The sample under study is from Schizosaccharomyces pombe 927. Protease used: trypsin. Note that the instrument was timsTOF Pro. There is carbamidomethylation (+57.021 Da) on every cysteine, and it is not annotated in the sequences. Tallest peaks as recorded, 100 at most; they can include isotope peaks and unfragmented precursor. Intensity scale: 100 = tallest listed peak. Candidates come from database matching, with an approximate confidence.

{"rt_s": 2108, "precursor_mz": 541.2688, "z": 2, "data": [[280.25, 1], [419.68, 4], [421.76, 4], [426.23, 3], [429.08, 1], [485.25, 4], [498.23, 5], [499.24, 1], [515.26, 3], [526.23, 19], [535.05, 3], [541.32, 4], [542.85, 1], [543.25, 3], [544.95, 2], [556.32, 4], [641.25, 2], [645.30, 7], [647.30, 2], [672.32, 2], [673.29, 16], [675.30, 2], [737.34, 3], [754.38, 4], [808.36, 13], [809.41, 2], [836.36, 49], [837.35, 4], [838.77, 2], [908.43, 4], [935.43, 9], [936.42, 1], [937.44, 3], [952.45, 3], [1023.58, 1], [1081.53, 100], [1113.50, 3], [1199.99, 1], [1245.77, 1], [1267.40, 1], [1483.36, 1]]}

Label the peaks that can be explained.
y4+ 556.32
b4+ 526.23
b5+ 673.29
b6+ 836.36
b7+ 935.43
a4+ 498.23
a5+ 645.30
a6+ 808.36
parent+ 1081.53
a4+ isotope 499.24

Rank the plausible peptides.
[-17.0265]-QREEFYVK [99%]

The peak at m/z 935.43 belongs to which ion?
m/z: 935.43 | Ion: b7+ | Description: the first 7 residues (QREEFYV), charge 1+

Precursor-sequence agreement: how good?
Theory gives m/z 541.2693; the error is then -0.9 ppm.